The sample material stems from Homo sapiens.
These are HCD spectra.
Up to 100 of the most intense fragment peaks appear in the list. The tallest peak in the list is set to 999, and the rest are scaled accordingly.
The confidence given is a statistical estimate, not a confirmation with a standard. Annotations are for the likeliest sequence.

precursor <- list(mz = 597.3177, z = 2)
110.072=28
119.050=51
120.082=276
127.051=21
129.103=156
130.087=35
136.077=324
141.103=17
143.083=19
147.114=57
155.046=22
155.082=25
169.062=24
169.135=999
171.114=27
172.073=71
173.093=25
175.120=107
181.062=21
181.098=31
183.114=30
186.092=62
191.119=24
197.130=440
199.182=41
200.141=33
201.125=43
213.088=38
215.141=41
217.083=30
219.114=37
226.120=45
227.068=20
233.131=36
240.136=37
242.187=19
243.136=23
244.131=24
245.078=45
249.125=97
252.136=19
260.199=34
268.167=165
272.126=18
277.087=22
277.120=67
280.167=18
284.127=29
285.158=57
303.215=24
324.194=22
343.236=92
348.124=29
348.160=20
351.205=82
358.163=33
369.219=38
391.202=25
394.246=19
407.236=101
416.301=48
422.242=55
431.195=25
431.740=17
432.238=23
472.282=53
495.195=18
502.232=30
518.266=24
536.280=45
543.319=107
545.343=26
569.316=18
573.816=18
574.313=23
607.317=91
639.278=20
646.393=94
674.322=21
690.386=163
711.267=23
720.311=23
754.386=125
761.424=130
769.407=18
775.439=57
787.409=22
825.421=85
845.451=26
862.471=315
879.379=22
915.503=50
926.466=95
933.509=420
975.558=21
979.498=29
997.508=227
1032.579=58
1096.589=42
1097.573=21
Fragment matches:
- imm F, 120.082
- y1-18, 129.103
- y1-17, 130.087
- y1, 147.114
- int. AT-18, 155.082
- a2, 169.135
- int. VA, 171.114
- int. AT, 173.093
- int. AF-28, 191.119
- b2, 197.130
- int. AF, 219.114
- int. ATA-18, 226.120
- y2-18, 242.187
- int. ATA, 244.131
- y2, 260.199
- b3, 268.167
- int. EM(+15.99), 277.087
- y3-64, 343.236
- int. AEM(+15.99), 348.124
- int. FAE, 348.160
- b4-18, 351.205
- b4, 369.219
- int. ATAF, 391.202
- y3, 407.236
- b5-18, 422.242
- y4-64, 472.282
- int. FAEM(+15.99), 495.195
- y4-18, 518.266
- y4, 536.280
- y5-64, 543.319
- b6-18, 569.316
- y5, 607.317
- y6-64, 690.386
- y6, 754.386
- y7-64, 761.424
- b8, 787.409
- y7, 825.421
- y8-64, 862.471
- y8, 926.466
- y9-64, 933.509
- y9-18, 979.498
- y9, 997.508
- y10-64, 1032.579
- y10, 1096.589
Rank 1: PVATAFAEM(+15.99)LK
Match confidence: almost certain, 99%
Molecular formula: C54H88N12O16S
Mass error: +3.9 ppm
Share of listed intensity explained: 69%
Backbone bonds with an ion: 10 of 10
Source protein: Tropomodulin-3 (TMOD3, Q9NYL9)
Residues: 242-252
Order not shown by the fragments: none